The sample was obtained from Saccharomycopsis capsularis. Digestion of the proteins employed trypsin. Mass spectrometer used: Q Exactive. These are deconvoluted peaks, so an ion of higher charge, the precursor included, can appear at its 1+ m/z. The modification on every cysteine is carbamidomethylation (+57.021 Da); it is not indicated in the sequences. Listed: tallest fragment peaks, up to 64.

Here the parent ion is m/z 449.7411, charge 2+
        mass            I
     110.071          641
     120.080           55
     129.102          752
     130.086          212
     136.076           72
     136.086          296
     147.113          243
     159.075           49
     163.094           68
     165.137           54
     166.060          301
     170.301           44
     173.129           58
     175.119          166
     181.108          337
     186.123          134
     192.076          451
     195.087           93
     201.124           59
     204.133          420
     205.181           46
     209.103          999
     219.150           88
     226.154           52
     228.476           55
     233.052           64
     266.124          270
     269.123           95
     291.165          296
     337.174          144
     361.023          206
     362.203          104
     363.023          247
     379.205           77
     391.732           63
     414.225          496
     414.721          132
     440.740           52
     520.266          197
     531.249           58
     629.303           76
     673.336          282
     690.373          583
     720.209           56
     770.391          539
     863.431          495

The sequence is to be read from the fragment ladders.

The precursor's neutral mass is 897.468 Da, given m/z 449.7411 and charge 2+.

y-ion series, C-terminus onward, starting at 19.018 (water plus a proton):
y1 147.113: +128.095 = K
y2 204.133: +57.020 = G
y3 291.165: +87.032 = S
y4 362.203: +71.038 = A
y6 520.266: +158.063 = possibly A + S, or G + T (order not shown)
y8 690.373: +170.107 = possibly A + V, or G + L/I (order not shown)
Going from the last y ion to the whole peptide (MH+): 208.10 = possibly A + H (order not shown)

b ions read from the N-terminal end; the starting point is a proton (1.007):
b2 209.103: +208.096 = possibly A + H (order not shown)
b3 266.124: +57.021 = G
b4 379.205: +113.081 = L/I

From these steps alone: [208.096 Da]GL[158.063 Da]ASGK. L stands for leucine or isoleucine, which have the same mass.

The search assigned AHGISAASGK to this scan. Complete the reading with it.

Gap 208.096 -> AH (208.096)
Gap 158.063 -> SA (158.069)
Whole peptide: calculated 897.467 Da, measured 897.468.

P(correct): 0.99
Peak annotations: 209.103: b2, 129.102: y1-H2O, 110.071: imm. H, 690.373: y8, 414.225: y9(2+), 204.133: y2, 181.108: a2, 291.165: y3, 266.124: b3, 147.113: y1, 130.086: y1-NH3, 520.266: y6, 337.174: y8-NH3(2+), 186.123: y2-H2O, 362.203: y4, 195.087: internal-HG, 379.205: b4, 201.124: internal-IS, 173.129: internal-IS-CO, 440.740: precursor-H2O(2+), 159.075: internal-SA